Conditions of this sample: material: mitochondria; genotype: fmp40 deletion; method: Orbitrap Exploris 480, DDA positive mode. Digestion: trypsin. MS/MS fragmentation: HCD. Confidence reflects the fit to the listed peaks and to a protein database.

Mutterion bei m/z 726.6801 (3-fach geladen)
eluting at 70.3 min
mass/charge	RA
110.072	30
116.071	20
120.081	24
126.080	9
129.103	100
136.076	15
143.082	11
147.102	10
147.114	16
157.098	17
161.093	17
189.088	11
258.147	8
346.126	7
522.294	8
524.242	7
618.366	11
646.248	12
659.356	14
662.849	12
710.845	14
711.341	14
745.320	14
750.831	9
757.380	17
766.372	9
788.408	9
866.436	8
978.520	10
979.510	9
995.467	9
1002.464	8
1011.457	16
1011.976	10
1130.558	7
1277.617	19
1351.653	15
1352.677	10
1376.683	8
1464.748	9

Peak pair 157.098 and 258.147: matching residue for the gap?
Observed difference: 101.049. Matching residue: threonine (T). Residue mass: 101.048.

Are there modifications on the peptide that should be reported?
None.

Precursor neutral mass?
It comes to 2177.018 Da, via (m/z − 1.00728) × 3.

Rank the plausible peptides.
1) GVTDEYHVFNDLEHFVEK | confident

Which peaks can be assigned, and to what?
imm. H (110.072), imm. F (120.081), a(2) (129.103), imm. Y (136.076), y(1) (147.114), b(2) (157.098), b(3) (258.147), internal TDE (346.126), y(4) (522.294), y(5) (659.356), y(12)^2 (757.380), y(6) (788.408), y(16)-18^2 (1002.464), y(16)^2 (1011.457), y(9) (1130.558), y(10) (1277.617), y(11) (1376.683)

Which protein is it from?
Monoglyceride lipase (YJU3, P28321), residues 88 to 105.